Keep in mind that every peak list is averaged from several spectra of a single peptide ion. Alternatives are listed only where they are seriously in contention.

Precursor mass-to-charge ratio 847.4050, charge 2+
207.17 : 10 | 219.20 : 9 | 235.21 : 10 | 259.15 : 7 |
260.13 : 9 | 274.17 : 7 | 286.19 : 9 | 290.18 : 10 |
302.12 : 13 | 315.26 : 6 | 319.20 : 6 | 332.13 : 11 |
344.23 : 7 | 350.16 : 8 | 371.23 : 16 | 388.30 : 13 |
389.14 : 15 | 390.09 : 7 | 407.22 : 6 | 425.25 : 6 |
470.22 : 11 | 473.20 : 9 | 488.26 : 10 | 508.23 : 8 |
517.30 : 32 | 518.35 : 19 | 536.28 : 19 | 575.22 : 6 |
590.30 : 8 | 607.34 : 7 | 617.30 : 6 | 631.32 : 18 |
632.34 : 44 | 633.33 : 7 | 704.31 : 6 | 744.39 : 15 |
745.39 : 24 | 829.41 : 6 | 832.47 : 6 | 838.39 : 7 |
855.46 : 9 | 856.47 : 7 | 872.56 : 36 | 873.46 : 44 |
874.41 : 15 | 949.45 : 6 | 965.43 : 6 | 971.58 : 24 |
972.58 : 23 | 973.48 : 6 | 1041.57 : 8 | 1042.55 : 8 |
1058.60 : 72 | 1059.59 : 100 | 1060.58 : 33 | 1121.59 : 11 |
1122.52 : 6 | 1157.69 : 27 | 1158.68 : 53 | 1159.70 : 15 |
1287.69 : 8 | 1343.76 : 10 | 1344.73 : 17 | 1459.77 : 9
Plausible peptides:
1. FSDGEVSVQIN(deam)ENVR (confident)
Explained intensity: 61%
Stretches of unproven order: F1-S2, V14-R15
Annotation: y9 1059.59; y10 1158.68; y7 873.46; y5 632.34; y9 isotope 1060.58; y4 517.30; y6 745.39; y8 972.58; b5 536.28; y12 1344.73; y3-NH3 371.23; b4-H2O 389.14; y10 isotope 1159.70; y7 isotope 874.41; y3 388.30; b3-H2O 332.13; b2 235.21; a2 207.17; y13 1459.77; y7-H2O 855.46; y11 1287.69; y9-NH3 1042.55; y9-H2O 1041.57; a5 508.23; b3 350.16; a6 607.34; precursor-H2O++ 838.39; y5 isotope 633.33; y2 274.17; b7-H2O 704.31; y8 isotope 973.48; b6-H2O 617.30; b4 407.22; b9 949.45

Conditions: Source organism: Escherichia coli. The spectra were recorded with HCD fragmentation. MS2 resolution: low (0.5 m/z tolerance).